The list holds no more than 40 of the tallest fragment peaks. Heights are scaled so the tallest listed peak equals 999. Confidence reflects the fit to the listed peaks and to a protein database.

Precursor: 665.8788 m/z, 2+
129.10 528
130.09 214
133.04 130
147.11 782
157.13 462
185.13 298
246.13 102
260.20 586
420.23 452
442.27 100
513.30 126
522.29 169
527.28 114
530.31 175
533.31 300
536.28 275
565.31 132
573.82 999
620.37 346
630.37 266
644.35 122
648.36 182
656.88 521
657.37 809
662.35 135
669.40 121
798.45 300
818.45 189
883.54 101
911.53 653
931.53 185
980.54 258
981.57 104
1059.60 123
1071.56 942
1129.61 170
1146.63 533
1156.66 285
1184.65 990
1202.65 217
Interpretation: ALSQLRELC[+57.0215]LK
Match confidence: very strong, 99%
Mods: carbamidomethylation on C9 | Molecular formula: C57H103N17O17S | Calculated monoisotopic mass: 1329.7439 Da | Precursor error: -0.6 ppm | Cleavages seen: 10 of 10 | Residues the ladder does not order: none
Ion assignments: 129.10 y1-H2O | 130.09 y1-NH3 | 133.04 imm. C(cam) | 147.11 y1 | 157.13 a2 | 185.13 b2 | 260.20 y2 | 420.23 y3 | 442.27 int LSQL | 513.30 b5 | 527.28 b9-H2O^2+ | 530.31 y8^2+ | 533.31 y4 | 536.28 b9^2+ | 565.31 y9-NH3^2+ | 573.82 y9^2+ | 630.37 y10^2+ | 656.88 precursor-H2O^2+ | 657.37 precursor-NH3^2+ | 662.35 y5 | 669.40 b6 | 798.45 b7 | 818.45 y6 | 911.53 b8 | 931.53 y7 | 1059.60 y8 | 1071.56 b9 | 1129.61 y9-NH3 | 1146.63 y9 | 1184.65 b10

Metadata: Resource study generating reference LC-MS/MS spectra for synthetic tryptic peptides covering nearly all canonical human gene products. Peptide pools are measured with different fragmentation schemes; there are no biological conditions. The sample: run type: standard. Fragmentation: HCD. The sample consists of synthetic peptides.